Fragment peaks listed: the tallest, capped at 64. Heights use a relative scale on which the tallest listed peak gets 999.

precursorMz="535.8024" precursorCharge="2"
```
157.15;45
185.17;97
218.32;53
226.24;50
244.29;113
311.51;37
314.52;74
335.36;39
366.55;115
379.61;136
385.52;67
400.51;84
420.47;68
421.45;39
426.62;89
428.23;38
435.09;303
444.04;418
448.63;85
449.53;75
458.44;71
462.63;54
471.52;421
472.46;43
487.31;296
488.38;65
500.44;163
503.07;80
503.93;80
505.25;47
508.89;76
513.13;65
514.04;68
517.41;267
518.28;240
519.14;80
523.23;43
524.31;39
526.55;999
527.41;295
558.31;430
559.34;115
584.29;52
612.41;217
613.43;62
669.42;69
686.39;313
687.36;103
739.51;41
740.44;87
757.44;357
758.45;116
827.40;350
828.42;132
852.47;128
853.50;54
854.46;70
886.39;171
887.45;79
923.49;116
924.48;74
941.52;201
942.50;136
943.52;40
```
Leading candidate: ALEAQASRPK
Confidence: secure
PTMs: none
Calculated mass: 1069.5880 Da
Precursor mass error: +2.1 ppm
Bonds covered: 8 of 9
Source protein: Calcyclin-binding protein (BEMITA_LOCUS4560, A0A9P0C942)
Residues: 17-26
Stretches of unproven order: S7-R8
Peak assignments:
157.15  a2+
185.17  b2+
226.24  y2-H2O+
244.29  y2+
444.04  y8++
487.31  y4+
488.38  y4+ 13C
500.44  y9++
513.13  b5+
526.55  parent-H2O++
558.31  y5+
559.34  y5+ 13C
584.29  b6+
669.42  y6-NH3+
686.39  y6+
687.36  y6+ 13C
739.51  y7-H2O+
740.44  y7-NH3+
757.44  y7+
758.45  y7+ 13C
827.40  b8+
828.42  b8+ 13C
886.39  y8+
887.45  y8+ 13C
924.48  b9+

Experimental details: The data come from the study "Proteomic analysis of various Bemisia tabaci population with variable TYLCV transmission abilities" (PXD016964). Species sampled: Bemisia tabaci. The sample: material: whole adult insects; medium: cotton seedlings. Digestion protease: trypsin. Data acquired on LTQ Orbitrap Velos. Fragments were measured at unit resolution, so match them within 0.5 m/z.